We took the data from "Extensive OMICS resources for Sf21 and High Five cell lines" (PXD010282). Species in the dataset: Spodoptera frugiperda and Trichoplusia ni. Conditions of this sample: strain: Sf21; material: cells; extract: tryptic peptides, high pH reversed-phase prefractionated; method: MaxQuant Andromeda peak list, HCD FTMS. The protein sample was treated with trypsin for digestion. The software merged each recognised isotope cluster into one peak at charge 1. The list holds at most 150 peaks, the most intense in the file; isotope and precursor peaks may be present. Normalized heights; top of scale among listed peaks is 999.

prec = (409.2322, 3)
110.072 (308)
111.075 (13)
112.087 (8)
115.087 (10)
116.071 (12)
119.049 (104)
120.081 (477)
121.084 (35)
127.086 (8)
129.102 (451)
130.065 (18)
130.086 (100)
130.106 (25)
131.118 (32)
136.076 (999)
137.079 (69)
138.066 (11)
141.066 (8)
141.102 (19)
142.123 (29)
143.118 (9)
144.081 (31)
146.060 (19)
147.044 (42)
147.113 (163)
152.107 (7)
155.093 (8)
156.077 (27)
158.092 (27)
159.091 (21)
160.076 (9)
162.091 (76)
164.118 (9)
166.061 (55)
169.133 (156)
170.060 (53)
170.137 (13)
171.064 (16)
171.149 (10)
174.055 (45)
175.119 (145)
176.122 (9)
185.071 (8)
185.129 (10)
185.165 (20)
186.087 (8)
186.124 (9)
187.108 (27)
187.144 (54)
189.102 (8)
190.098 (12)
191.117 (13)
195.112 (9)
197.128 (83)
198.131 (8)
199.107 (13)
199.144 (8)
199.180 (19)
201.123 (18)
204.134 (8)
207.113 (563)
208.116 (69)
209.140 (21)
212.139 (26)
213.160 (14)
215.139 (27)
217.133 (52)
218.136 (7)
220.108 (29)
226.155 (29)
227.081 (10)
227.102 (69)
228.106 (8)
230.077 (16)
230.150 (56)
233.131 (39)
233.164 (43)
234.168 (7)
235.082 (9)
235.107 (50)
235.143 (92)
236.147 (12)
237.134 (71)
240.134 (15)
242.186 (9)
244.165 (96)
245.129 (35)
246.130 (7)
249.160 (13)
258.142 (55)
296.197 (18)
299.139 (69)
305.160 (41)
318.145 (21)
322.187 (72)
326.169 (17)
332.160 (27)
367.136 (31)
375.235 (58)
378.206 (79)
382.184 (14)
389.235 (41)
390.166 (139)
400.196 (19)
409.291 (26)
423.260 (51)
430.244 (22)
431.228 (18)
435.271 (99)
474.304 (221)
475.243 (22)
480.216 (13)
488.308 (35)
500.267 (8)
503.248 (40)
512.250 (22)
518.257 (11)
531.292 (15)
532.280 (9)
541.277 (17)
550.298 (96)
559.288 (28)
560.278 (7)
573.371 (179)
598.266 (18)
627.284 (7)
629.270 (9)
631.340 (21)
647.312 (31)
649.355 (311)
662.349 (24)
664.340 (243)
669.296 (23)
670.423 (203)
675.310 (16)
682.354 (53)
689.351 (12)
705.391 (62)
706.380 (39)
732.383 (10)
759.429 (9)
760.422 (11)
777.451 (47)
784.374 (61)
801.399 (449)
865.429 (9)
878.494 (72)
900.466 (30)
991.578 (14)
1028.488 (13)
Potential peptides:
  SFITKPEYLK | high, 90%
Modified residues: none | Calculated monoisotopic mass: 1224.6754 Da | Error: -0.5 ppm | Intensity explained: 42% | Cleavages seen: 6 of 9 | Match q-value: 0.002 | Neutral mass: 1224.675 Da | Stretches of unproven order: S1-F2, P6-E7, Y8-L9
Fragment annotation:
imm Y	136.076
a2	207.113
imm F	120.081
y1-H2O	129.102
y5	649.355
y1	147.113
internal PEY	390.166
y1-NH3	130.086
y7	878.494
imm Y iso1	137.079
a2 iso1	208.116
y3	423.260
b2	235.107
y6	777.451
internal PEYL	503.248
imm F iso1	121.084
y1-H2O iso1	130.106
y5-H2O	631.340
b4-H2O	431.228
y8	991.578
internal KPEY	518.257
y6-NH3	760.422
y2-H2O	242.186